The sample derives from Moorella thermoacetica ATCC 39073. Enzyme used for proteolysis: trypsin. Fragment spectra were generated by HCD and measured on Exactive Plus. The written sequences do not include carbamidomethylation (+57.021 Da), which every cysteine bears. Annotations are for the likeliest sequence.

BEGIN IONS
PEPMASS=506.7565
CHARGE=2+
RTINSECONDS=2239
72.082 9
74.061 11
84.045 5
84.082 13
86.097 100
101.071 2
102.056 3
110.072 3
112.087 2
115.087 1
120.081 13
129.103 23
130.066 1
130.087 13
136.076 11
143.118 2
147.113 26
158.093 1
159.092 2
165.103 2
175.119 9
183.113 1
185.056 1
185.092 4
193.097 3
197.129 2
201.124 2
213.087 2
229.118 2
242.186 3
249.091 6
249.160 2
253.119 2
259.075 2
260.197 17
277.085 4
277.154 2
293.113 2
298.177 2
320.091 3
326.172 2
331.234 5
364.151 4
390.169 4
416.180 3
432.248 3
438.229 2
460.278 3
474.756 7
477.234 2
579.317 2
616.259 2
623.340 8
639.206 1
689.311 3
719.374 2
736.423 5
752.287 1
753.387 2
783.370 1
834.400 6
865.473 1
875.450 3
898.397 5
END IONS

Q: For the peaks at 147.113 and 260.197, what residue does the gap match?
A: Gap: 113.084 | Match: leucine or isoleucine (L/I) | Residue mass: 113.084

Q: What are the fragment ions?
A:
* 84.045 = imm(E-H2O)
* 84.082 = imm(K-NH3)
* 86.097 = imm(L/I)
* 102.056 = imm(E)
* 129.103 = y1-H2O
* 130.087 = y1-NH3
* 136.076 = imm(Y)
* 147.113 = y1
* 213.087 = b2-CH4SO
* 242.186 = y2-H2O
* 249.091 = a2
* 249.160 = int LY-CO
* 259.075 = b2-H2O
* 260.197 = y2
* 277.085 = b2
* 277.154 = int LY
* 293.113 = int YE
* 326.172 = b3-CH4SO
* 331.234 = y3
* 364.151 = int YEA
* 390.169 = b3
* 460.278 = y4
* 474.756 = p-CH4SO^2
* 477.234 = int LYEA
* 623.340 = y5
* 689.311 = b6-CH4SO
* 736.423 = y6
* 865.473 = y7

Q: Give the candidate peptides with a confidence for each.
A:
- M(ox)ELYEAIK | 99%